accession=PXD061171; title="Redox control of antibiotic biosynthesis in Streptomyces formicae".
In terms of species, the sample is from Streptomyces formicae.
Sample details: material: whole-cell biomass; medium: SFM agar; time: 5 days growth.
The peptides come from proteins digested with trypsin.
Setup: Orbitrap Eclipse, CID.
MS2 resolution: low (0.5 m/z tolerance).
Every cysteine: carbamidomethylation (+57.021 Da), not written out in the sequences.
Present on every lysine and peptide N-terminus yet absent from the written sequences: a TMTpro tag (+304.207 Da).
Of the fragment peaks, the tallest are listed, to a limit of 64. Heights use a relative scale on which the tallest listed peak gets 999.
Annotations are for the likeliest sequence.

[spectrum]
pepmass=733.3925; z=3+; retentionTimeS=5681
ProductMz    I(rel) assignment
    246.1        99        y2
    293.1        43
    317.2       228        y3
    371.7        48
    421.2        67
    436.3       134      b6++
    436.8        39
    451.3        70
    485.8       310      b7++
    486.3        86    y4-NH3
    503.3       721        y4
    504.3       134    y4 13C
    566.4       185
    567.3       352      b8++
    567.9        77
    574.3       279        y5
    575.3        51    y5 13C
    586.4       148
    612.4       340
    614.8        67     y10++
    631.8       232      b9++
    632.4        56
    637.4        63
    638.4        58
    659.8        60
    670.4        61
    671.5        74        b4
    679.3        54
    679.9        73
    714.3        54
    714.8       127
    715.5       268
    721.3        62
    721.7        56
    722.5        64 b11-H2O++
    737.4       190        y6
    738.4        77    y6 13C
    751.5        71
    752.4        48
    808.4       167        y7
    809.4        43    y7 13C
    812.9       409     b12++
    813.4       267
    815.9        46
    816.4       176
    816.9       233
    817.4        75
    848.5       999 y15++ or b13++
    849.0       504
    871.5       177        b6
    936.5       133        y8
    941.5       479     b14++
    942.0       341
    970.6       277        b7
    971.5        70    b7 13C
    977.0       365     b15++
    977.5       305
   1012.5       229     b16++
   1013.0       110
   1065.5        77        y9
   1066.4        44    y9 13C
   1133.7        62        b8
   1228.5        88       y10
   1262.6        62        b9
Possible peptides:
1) VVPAAEVYEQAYAWAAR	almost certain, 99%
Formula: C96[13C]7H153N23[15N]2O28; Theoretical neutral mass: 2197.1492 Da; Error: +2.9 ppm; Cleavages seen: 12 of 16; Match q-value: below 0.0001; Source protein: enoyl-CoA hydratase (KY5_5599, A0A291QGH4); Location: 177-193; Order not fixed by the main ion series: V1-A4, A5-E6